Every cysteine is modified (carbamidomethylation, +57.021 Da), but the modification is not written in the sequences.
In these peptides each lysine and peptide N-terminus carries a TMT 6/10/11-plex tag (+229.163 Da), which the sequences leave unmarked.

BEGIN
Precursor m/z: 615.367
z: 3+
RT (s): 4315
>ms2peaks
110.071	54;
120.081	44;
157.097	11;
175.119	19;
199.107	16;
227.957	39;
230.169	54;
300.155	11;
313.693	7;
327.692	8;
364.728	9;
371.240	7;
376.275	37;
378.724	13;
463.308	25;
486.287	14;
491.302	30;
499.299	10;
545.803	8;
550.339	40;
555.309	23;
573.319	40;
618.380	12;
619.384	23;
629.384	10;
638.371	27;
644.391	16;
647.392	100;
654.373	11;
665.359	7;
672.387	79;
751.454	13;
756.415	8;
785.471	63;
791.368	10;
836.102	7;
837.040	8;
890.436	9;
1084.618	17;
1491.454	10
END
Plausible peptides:
1. QGASVILADLPSSK	99%
Modifications: only the fixed ones
Molecular formula: C76[13C]8H144N18[15N]2O25
Theoretical neutral mass: 1843.0821 Da
Matched intensity: 57%
Protein match: 3-hydroxyacyl-CoA dehydrogenase type-2 (scu, O18404)
Precursor neutral mass: 1843.079 Da
Residues whose order the peaks leave open: Q1-A3, L7-D9
Annotation:
ion	m/z
y4	647.392
b5	672.387
b6	785.471
tag ion	230.169
y3	550.339
b4	573.319
y1	376.275
y2	463.308
b4-H2O	555.309
b9	1084.618
a5	644.391
b3	486.287
b5-H2O	654.373
LAD internal	300.155
y4-H2O	629.384

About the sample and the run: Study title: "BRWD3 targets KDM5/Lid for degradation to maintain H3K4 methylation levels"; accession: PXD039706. Taxonomy: Drosophila melanogaster. The sample: material: embryos; time: 18-24 h after egg laying; extract: anti-HA immunoprecipitation; mixed conditions: BRWD3-HA IP and Oregon-R control IP, 3 replicates each. For digestion, trypsin was used. For these measurements the instrument was Orbitrap Fusion and fragmentation was done by HCD.